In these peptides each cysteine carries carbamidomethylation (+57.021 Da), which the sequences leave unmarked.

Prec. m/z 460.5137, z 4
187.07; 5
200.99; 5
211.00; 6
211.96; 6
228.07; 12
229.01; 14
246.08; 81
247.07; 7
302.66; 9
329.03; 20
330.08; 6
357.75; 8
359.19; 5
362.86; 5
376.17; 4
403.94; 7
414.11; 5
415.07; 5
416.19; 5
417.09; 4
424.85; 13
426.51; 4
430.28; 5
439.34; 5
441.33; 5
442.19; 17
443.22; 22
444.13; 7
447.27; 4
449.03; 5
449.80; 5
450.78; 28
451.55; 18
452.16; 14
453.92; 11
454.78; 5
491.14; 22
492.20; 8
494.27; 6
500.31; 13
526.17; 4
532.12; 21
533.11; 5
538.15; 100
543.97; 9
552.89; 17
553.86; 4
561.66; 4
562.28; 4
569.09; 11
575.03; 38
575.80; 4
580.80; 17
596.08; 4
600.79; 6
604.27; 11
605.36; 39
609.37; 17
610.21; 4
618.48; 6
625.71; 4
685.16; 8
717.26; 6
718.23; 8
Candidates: {"VQLLHTQNTSLIN[Deamidated]TKK": "95%"}
Mods: deamidation on N13
Theoretical neutral mass: 1838.0262 Da
Precursor mass error: -0.3 ppm
Explained intensity: 40%
Bonds covered: 7 of 15
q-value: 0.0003
Observed mass: 1838.026 Da
Order not shown by the fragments: L4-S10, T14-K16
Fragment ions: 228.07 [b2+], 246.08 [y4++], 302.66 [y8+++ or y5++], 376.17 [y3+], 491.14 [y4+], 492.20 [y4+ M+1], 500.31 [y13+++], 538.15 [y14+++], 552.89 [b10-H2O++], 580.80 [y15+++], 604.27 [y5+], 609.37 [b11-H2O++], 717.26 [y6+]

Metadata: Digestion was done with trypsin. The technique used to fragment the peptides was CID. Fragment tolerance: 0.5 m/z.